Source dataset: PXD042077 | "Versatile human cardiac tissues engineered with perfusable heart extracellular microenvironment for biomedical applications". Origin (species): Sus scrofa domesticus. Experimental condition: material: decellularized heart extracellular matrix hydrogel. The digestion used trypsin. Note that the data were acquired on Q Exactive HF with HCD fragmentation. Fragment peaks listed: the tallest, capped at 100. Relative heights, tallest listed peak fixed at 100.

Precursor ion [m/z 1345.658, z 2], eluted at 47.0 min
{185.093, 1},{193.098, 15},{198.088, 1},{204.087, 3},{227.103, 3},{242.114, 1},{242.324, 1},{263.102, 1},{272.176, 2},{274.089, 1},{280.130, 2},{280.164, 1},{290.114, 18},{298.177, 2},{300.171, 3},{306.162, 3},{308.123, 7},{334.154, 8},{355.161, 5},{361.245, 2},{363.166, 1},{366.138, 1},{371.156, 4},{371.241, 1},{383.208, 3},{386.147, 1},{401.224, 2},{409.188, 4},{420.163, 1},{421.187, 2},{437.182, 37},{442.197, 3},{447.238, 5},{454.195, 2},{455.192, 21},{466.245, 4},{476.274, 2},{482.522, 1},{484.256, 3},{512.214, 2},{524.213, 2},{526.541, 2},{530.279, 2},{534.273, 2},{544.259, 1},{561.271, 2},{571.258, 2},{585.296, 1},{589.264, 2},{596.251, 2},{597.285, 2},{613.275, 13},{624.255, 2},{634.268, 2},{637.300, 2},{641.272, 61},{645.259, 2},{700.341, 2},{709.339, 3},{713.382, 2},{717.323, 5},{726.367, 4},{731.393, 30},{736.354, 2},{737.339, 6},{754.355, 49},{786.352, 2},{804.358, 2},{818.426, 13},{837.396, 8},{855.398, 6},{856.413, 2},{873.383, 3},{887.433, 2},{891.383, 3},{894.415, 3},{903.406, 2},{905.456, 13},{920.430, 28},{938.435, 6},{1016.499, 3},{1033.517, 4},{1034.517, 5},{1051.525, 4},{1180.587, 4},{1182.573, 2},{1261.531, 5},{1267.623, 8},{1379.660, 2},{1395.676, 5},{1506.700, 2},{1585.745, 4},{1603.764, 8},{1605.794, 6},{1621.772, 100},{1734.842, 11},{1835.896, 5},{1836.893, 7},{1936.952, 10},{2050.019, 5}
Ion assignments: 361.25 y3 +TLK | 476.27 y4 +D | 731.39 y7 +PSA | 818.43 y8 +S | 905.46 y9 +S | 1033.52 y10 +Q | 1180.59 y11 +F | 1267.62 y12 +S | 1395.68 y13 +Q | 1621.77 y15 +PE | 1734.84 y16 +I | 1835.90 y17 +T | 1936.95 y18 +T | 2050.02 y19 +L | 308.12 b2 +[Carbamidomethyl]-YS | 455.19 b3 +F | 641.27 b4 +W | 754.36 b5 +L | 855.40 b6 +T | 530.28 y5-NH3 | 713.38 y7-H2O | 1016.50 y10-NH3 | 1506.70 y14-H2O | 1603.76 y15-H2O | 290.11 b2-H2O | 437.18 b3-H2O | 837.40 b6-H2O | 938.44 b7-H2O | 1051.53 b8-H2O | 193.10 a1 | 280.13 a2 | 613.28 a4 | 185.09 SP internal | 227.10 PE internal | 272.18 WL-CO internal | 300.17 WL internal | 306.16 FW-CO internal | 334.15 FW internal | 355.16 PEQ internal | 363.17 QSF internal | 371.16 PSAD internal | 421.19 SFW internal | 442.20 PEQS internal | 447.24 FWL internal | 534.27 SFWL internal | 589.26 PEQSF internal | 717.32 PEQSFQ internal | 1034.52 y10 13C | 1836.89 y17 13C
Rank 1: [Carbamidomethyl]-YSFWLTTIPEQSFQSSPSADTLK
Conf.: 0.75
Could also be: none
Precursor neutral mass: 2689.301 Da